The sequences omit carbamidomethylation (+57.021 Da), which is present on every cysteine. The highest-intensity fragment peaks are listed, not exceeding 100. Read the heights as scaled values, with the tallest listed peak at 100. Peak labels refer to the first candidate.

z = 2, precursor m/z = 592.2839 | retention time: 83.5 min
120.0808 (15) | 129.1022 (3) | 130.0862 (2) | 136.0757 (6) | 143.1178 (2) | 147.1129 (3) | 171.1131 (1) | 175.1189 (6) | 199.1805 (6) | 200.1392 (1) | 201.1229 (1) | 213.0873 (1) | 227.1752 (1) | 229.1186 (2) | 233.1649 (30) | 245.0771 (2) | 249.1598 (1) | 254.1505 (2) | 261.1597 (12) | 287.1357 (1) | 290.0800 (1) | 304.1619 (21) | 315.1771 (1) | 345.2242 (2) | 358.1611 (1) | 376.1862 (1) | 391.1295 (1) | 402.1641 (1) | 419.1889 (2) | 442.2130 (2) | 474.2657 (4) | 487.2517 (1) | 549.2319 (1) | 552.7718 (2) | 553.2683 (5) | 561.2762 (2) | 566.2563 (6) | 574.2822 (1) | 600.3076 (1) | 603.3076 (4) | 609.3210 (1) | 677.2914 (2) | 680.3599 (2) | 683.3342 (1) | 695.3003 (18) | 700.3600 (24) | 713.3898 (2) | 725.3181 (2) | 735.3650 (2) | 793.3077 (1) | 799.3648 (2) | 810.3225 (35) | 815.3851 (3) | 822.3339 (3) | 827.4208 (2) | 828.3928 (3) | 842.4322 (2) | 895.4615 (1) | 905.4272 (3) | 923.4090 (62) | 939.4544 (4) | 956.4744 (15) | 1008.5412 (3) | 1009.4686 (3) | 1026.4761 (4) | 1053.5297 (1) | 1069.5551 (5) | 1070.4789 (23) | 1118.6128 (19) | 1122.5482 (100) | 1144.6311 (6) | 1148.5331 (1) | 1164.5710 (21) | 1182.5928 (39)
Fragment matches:
- F immonium, 120.0808
- y1, 175.1189
- internal LD-CO, 201.1229
- internal LD, 229.1186
- a2, 233.1649
- internal DE, 245.0771
- b2, 261.1597
- y2-NH3, 287.1357
- y2, 304.1619
- internal LDE, 358.1611
- internal FLD, 376.1862
- y3-NH3, 402.1641
- y3, 419.1889
- y4-NH3, 549.2319
- y4, 566.2563
- b5-H2O, 600.3076
- y5-H2O, 677.2914
- y5, 695.3003
- y6, 810.3225
- y7, 923.4090
- y8, 1070.4789
Peptide: IFLDEFDER
Conf.: 99%
Competing matches: none close
Mods: none
Formula: C54H78N12O18
Calculated mass: 1182.5557 Da
Intensity explained: 43%
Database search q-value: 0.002

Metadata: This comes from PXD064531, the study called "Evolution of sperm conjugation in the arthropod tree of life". Recorded for this sample: organism: Cuerna striata; material: spermatostyles (pooled from several males); extract: SDS-PAGE gel slice, in-gel tryptic digest; fraction: gel slice 4. Digested with trypsin. Spectra from Orbitrap Fusion Lumos.